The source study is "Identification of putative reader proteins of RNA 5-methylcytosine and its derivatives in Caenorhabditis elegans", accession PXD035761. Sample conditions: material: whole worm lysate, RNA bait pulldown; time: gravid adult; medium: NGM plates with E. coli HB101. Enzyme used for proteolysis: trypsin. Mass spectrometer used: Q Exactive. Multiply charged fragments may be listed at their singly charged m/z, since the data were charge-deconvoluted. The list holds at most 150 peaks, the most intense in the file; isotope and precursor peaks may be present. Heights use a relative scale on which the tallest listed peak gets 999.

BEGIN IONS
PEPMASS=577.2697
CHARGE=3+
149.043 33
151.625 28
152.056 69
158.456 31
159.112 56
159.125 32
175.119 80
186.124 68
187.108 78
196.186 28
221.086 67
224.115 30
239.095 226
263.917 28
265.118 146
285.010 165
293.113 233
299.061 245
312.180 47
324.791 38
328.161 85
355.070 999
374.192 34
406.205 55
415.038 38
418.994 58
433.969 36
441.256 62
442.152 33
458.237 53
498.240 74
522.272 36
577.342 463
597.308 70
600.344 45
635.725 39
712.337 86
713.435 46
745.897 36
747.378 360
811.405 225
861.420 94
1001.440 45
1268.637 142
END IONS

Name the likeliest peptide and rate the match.
VSDC[Carbamidomethyl]PGGFVVDVGEHR
ID confidence: 0.99
Could also be: none in contention

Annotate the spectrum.
175.119 y1 | 312.180 y2 | 498.240 y4 | 597.308 y5 | 712.337 y6 | 811.405 y7 | 406.205 y7++ | 1268.637 y12 | 187.108 b2 | 159.112 a2 | 458.237 internal PGGFV